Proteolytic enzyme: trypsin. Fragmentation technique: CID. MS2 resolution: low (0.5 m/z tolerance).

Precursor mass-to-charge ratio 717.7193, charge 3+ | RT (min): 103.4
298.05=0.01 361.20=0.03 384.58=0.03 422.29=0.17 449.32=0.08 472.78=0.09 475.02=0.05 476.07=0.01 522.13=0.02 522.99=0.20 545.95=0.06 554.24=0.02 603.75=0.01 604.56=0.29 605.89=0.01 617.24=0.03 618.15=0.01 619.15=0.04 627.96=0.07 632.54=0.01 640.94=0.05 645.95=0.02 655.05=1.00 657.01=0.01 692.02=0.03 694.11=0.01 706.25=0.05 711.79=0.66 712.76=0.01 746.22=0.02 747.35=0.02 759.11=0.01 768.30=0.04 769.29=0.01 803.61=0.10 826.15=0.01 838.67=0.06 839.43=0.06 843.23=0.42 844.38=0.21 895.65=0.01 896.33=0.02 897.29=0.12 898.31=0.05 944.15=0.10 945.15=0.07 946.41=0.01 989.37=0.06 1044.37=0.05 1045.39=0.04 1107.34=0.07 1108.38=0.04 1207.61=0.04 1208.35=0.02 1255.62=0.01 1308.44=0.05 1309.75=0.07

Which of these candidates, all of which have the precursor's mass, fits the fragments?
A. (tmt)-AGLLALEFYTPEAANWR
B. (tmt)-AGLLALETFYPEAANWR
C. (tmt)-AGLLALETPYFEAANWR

A: (tmt)-AGLLALEFYTPEAANWR.

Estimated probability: 99%
Interpreted peaks: y(3) at 475.02, y(4) at 545.95, y(5) at 617.24, y(7) at 843.23, y(7)++ at 422.29, y(8) at 944.15, y(8)++ at 472.78, y(9) at 1107.34, y(9)++ at 554.24, y(11)++ at 692.02, b(6) at 768.30, b(8) at 1044.37, b(8)++ at 522.99, b(9) at 1207.61, b(9)++ at 604.56, b(10) at 1308.44, b(13)++ at 803.61, b(14)++ at 838.67, b(5) or b(10)++ at 655.05, b(7) or y(15)++ at 897.29, p-H2O+++ at 711.79, y(3) M+1 at 476.07, y(5) M+1 at 618.15, b(6) M+1 at 769.29, y(7) M+1 at 844.38, y(8) M+1 at 945.15, b(8) M+1 at 1045.39, y(9) M+1 at 1108.38